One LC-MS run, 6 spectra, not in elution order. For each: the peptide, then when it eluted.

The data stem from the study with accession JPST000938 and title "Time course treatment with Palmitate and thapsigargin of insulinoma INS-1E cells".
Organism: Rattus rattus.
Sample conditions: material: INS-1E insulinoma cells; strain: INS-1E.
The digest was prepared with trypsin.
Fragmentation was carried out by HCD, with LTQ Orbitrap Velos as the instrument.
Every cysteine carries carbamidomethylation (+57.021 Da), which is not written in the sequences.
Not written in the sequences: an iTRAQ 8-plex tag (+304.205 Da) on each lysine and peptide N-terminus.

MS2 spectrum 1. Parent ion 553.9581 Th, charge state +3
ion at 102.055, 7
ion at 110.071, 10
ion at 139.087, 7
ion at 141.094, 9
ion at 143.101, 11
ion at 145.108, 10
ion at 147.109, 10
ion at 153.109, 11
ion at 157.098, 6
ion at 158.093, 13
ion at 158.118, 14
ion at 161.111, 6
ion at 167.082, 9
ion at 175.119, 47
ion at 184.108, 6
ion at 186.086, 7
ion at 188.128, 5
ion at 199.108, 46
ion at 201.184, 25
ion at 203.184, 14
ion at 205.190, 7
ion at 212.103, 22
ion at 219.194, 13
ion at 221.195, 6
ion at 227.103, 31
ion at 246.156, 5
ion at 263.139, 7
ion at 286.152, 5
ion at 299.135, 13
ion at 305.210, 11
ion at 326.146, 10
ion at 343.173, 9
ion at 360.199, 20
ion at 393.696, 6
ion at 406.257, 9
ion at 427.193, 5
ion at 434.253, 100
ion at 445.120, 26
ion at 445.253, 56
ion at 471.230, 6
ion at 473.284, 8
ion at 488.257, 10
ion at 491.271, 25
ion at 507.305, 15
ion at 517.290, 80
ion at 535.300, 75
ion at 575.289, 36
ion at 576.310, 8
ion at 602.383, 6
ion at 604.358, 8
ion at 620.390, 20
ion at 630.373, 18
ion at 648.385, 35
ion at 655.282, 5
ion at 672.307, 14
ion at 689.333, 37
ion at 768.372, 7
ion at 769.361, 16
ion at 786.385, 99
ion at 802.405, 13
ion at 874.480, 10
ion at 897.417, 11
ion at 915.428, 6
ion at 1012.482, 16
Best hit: ETLPEPNSQGQR [0.99]
Fragment assignments:
y1 175.119
y3 360.199
y4 488.257
y5 575.289
y6 689.333
y7 786.385
y7^2 393.696
y8 915.428
y9 1012.482
b1 434.253
b2 535.300
b3 648.385
b5 874.480
y1-NH3 158.093
y2-NH3 286.152
y3-NH3 343.173
y4-NH3 471.230
y6-NH3 672.307
y7-H2O 768.372
y7-NH3 769.361
y8-H2O 897.417
b2-H2O 517.290
b3-H2O 630.373
a1 406.257
a2 507.305
a3 620.390
PN-CO internal 184.108
QG internal 186.086
PE-CO internal 199.108
PN internal 212.103
PE internal 227.103
PNS internal 299.135
PNSQ internal 427.193
immonium E 102.055
whole tag 305.210
tR = 20.9 min

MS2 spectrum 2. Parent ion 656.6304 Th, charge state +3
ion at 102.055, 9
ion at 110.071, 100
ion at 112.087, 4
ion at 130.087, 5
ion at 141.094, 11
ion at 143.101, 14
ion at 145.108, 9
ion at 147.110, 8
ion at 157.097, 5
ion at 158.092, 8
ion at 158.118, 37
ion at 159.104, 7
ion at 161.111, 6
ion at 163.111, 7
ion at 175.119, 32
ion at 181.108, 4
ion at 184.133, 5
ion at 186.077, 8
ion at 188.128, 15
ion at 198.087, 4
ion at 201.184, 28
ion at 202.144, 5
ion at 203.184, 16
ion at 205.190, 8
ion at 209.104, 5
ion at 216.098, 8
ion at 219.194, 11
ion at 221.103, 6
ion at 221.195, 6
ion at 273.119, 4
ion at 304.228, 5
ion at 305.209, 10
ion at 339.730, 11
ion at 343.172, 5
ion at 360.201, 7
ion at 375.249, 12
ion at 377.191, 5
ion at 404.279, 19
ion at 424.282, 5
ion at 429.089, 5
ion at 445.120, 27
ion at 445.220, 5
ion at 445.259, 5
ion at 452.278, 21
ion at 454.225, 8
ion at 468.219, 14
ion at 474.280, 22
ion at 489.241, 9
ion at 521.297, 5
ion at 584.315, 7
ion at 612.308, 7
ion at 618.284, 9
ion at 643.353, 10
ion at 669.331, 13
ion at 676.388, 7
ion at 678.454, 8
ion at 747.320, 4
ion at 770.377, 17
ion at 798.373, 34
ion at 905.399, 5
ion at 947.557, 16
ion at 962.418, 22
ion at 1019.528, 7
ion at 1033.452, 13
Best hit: FCGEHAGSAEEENAR [0.99]
Fragment assignments:
y1 175.119
y3 360.201
y4 489.241
y5 618.284
y6 747.320
y8 905.399
y9 962.418
y10 1033.452
b1 452.278
b2 612.308
b3 669.331
b4 798.373
b5^2 468.219
y1-NH3 158.092
y3-NH3 343.172
a1 424.282
a2 584.315
a4 770.377
HA-CO internal 181.108
AGS-H2O internal 198.087
HA internal 209.104
AGS internal 216.098
immonium E 102.055
immonium H 110.071
immonium R-NH3 112.087
whole tag 305.209
tR = 15.8 min

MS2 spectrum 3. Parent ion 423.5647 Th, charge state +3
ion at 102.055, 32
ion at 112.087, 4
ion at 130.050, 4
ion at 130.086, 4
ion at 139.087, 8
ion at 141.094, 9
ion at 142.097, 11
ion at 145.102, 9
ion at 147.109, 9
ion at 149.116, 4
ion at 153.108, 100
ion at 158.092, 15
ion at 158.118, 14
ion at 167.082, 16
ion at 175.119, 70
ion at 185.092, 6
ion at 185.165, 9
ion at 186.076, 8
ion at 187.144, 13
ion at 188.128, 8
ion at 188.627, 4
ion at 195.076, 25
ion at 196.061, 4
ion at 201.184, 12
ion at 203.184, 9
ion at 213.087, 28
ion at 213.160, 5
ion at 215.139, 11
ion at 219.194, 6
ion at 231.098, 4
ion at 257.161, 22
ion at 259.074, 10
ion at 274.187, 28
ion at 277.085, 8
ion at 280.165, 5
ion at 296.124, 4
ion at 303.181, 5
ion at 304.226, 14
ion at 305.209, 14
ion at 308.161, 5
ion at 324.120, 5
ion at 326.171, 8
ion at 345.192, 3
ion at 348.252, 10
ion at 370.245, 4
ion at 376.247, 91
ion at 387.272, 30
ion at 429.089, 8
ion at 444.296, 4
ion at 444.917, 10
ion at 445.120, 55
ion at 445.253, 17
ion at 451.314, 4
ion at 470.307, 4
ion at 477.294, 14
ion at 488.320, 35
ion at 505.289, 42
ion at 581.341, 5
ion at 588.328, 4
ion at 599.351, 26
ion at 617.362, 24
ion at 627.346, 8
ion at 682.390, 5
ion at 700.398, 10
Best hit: AEM(ox)ETLVR [0.99]
Fragment assignments:
y1 175.119
y2 274.187
y3 387.272
y4 488.320
y5 617.362
b1 376.247
b2 505.289
y1-NH3 158.092
y2-NH3 257.161
y3-NH3 370.245
y4-H2O 470.307
y5-H2O 599.351
y6-CH4SO 700.398
b3-CH4SO 588.328
a1 348.252
a2 477.294
LV-CO internal 185.165
TL-CO internal 187.144
ET-H2O internal 213.087
LV internal 213.160
TL internal 215.139
ET internal 231.098
EM(ox)-H2O internal 259.074
EM(ox) internal 277.085
immonium E 102.055
immonium R-NH3 112.087
whole tag 305.209
tR = 22.8 min

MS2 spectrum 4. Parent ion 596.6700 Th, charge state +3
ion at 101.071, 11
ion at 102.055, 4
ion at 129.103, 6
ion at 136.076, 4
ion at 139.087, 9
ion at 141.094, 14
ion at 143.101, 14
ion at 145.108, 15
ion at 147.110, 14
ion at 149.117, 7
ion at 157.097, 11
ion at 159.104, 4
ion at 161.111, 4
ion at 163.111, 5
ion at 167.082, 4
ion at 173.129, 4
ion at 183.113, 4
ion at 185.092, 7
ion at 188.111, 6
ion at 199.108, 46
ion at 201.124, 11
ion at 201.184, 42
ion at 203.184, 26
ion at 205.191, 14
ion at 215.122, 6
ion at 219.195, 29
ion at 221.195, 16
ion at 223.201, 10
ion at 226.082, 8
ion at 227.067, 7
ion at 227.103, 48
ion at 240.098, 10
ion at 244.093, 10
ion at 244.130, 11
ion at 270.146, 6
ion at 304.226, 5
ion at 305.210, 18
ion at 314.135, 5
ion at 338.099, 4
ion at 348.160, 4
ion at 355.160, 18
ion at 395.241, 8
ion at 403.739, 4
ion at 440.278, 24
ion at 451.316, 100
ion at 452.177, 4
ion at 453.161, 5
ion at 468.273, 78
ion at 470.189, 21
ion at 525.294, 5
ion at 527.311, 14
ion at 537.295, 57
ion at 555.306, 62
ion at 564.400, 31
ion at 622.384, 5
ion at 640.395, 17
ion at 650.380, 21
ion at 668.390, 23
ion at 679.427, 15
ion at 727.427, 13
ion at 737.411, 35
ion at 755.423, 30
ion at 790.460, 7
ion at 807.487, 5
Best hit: YSLSPEQDIK [0.99]
Fragment assignments:
y1 451.316
y2 564.400
y3 679.427
y4 807.487
b1 468.273
b2 555.306
b3 668.390
b4 755.423
y4-NH3 790.460
y4-H2O^2 395.241
b2-H2O 537.295
b3-H2O 650.380
b4-H2O 737.411
a1 440.278
a2 527.311
a3 640.395
a4 727.427
SP-CO internal 157.097
SP-H2O internal 167.082
SL-CO internal 173.129
SL-H2O internal 183.113
SP internal 185.092
PE-CO internal 199.108
SL internal 201.124
PE internal 227.103
QD internal 244.093
SPE internal 314.135
PEQ internal 355.160
PEQD internal 470.189
immonium Q 101.071
immonium E 102.055
immonium Y 136.076
whole tag 305.210
tR = 42.0 min

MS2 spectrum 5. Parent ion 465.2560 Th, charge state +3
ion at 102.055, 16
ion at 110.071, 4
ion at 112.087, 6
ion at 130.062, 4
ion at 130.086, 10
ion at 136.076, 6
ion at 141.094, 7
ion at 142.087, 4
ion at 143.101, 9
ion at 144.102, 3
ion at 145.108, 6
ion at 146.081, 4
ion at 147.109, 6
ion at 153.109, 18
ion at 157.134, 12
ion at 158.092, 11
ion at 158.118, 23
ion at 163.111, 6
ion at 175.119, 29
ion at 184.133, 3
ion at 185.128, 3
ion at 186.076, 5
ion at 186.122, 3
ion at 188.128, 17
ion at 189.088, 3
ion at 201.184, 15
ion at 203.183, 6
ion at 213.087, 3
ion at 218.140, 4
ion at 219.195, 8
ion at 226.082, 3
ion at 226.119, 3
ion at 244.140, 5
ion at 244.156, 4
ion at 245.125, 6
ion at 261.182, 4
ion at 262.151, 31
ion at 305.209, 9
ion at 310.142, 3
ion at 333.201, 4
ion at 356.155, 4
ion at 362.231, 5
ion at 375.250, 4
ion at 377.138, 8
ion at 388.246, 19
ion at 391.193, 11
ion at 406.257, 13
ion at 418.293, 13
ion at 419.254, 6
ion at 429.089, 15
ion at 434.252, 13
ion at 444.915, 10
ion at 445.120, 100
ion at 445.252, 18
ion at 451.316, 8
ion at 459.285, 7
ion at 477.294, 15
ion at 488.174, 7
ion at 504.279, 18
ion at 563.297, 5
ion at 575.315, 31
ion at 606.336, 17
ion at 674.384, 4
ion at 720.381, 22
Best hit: TAENVAIESR [0.99]
Fragment assignments:
y1 175.119
y2 262.151
y3 391.193
y4 504.279
y5 575.315
y6 674.384
b1 406.257
b2 477.294
b3 606.336
b4 720.381
y1-NH3 158.092
y2-H2O 244.140
y2-NH3 245.125
b2-H2O 459.285
immonium E 102.055
immonium R-NH3 112.087
whole tag 305.209
tR = 23.6 min

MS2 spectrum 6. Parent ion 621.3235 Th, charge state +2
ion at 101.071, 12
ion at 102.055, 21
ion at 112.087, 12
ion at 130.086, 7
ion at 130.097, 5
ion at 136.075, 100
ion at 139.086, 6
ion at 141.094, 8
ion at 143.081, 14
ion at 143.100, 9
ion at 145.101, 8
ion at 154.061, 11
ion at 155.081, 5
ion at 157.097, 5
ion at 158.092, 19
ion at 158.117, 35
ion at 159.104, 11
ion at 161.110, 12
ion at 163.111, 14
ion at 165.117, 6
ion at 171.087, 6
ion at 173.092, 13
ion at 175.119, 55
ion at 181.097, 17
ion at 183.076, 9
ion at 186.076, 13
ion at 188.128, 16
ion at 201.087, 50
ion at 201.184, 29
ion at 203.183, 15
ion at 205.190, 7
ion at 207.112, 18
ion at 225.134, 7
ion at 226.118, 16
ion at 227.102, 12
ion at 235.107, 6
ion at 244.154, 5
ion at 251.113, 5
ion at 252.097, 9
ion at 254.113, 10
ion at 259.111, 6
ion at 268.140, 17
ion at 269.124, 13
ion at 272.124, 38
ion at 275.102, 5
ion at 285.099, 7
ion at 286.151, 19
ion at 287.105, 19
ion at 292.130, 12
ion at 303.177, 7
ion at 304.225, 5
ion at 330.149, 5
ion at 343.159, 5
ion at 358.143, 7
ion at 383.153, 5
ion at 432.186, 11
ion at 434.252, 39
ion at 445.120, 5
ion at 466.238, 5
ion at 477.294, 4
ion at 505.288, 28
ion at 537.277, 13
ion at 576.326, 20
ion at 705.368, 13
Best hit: EAAEAYQR [0.99]
Fragment assignments:
y1 175.119
y2 303.177
y3 466.238
y4 537.277
b1 434.252
b2 505.288
b3 576.326
b4 705.368
y1-NH3 158.092
y2-NH3 286.151
a2 477.294
AAE-H2O internal 254.113
AAE internal 272.124
AAEA internal 343.159
immonium Q 101.071
immonium E 102.055
immonium R-NH3 112.087
immonium Y 136.075
tR = 13.9 min